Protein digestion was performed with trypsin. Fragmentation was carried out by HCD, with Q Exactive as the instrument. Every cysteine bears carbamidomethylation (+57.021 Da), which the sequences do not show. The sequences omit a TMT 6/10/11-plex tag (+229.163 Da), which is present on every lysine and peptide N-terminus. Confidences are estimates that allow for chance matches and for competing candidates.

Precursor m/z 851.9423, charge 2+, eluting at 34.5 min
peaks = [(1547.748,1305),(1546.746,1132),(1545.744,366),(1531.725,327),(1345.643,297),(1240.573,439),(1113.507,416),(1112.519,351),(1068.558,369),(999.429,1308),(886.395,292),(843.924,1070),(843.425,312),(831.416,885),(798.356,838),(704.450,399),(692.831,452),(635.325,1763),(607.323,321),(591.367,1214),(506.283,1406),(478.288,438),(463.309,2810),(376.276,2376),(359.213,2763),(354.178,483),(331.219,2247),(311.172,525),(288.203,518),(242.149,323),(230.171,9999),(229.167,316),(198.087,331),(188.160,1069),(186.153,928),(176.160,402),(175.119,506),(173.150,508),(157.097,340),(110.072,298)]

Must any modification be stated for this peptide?
Affirmative: dioxidation on M4.

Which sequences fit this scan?
EFEM(+31.99)SNLQSK
How sure: very likely

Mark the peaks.
376.276: y1 | 463.309: y2 | 591.367: y3 | 704.450: y4 | 1068.558: y7 | 359.213: b1 | 506.283: b2 | 635.325: b3 | 798.356: b4 | 999.429: b6 | 1112.519: b7 | 1240.573: b8 | 331.219: a1 | 478.288: a2 | 843.425: precursor-NH3 2+ | 242.149: internal LQ | 230.171: intact tag

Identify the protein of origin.
Myosin-2 (Myh2, G3UW82), residues 1091 to 1100; number of other genes with the same peptide: 2.